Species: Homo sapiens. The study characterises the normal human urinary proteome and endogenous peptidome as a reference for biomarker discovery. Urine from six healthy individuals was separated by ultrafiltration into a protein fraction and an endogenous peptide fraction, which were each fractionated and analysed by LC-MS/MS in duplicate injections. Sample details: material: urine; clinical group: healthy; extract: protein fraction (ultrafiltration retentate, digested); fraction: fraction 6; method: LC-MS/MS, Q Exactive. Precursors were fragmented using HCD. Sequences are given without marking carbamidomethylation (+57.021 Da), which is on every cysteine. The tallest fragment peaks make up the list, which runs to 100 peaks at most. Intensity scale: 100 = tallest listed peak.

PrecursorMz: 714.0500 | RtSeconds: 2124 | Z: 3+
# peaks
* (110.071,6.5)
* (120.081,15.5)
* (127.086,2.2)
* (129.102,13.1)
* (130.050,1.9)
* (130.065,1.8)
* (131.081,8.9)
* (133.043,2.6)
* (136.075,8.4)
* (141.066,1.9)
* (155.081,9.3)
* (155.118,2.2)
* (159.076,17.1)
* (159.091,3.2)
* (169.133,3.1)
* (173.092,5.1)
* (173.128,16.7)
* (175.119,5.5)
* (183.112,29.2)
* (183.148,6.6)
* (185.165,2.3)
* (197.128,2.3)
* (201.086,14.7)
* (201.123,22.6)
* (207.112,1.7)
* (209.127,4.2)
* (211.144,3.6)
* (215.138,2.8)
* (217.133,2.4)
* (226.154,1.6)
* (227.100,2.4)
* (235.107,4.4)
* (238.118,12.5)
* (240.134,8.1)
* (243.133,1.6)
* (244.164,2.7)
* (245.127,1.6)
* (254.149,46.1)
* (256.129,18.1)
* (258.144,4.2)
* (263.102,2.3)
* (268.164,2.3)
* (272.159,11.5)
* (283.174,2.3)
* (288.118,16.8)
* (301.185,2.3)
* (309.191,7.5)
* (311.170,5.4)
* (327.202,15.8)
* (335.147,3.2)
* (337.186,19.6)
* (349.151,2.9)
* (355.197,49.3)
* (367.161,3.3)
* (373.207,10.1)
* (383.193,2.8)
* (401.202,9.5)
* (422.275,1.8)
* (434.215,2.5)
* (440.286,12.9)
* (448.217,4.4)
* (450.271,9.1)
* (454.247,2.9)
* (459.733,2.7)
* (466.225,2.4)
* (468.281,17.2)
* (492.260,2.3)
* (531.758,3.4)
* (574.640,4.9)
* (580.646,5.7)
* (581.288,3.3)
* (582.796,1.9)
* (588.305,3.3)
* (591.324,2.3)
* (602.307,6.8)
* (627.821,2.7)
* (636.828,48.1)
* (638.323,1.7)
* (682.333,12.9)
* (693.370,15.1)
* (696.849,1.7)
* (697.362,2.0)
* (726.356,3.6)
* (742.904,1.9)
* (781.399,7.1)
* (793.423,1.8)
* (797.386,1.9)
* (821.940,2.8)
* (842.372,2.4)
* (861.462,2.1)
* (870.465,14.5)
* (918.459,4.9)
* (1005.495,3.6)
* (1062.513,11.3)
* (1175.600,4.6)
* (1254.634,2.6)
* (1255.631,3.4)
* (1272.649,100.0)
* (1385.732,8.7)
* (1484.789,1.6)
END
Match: ISAEPGTVIPLGSHVTFVCR, 90%
Modified residues: only the fixed ones; Elemental formula: C95H154N26O28S; Calculated mass: 2139.1147 Da; Precursor mass error: +6.3 ppm; Matched intensity: 78%; Source protein: Leukocyte-associated immunoglobulin-like receptor 1 (LAIR1, Q6GTX8); Position in protein: 31-50; Protein's organism: Homo sapiens; Observed mass: 2139.128 Da
Marked peaks:
imm. H 110.071
imm. F 120.081
int. PG-CO 127.086
int. SA-CO 131.081
imm. C(cam) 133.043
int. SA-H2O 141.066
int. PG 155.081
int. SA 159.076
int. AE-CO 173.092
a_2 173.128
y_1 175.119
b_2-H2O 183.112
int. IP-CO 183.148
int. AE 201.086
b_2 201.123
int. IP 211.144
int. EP 227.100
int. PGT-H2O 238.118
int. GTV-H2O 240.134
a_3 244.164
b_3-H2O 254.149
int. PGT 256.129
int. GTV 258.144
int. PLG 268.164
b_3 272.159
int. SAE 288.118
y_2 335.147
int. PGTV 355.197
a_4 373.207
b_4-H2O 383.193
b_4 401.202
y_3 434.215
y_7++ 459.733
int. PGTVI 468.281
y_9++ 531.758
y_4 581.288
y_10++ 588.305
int. PLGSHV 591.324
y_11-H2O++ 627.821
y_11++ 636.828
y_5 682.333
y_12++ 693.370
y_13++ 742.904
y_6 781.399
y_14++ 793.423
y_15++ 821.940
y_16-H2O++ 861.462
y_16++ 870.465
y_7 918.459
y_8 1005.495
y_9 1062.513
y_10 1175.600
y_11-H2O 1254.634
y_11-NH3 1255.631
y_11 1272.649
y_12 1385.732
y_13 1484.789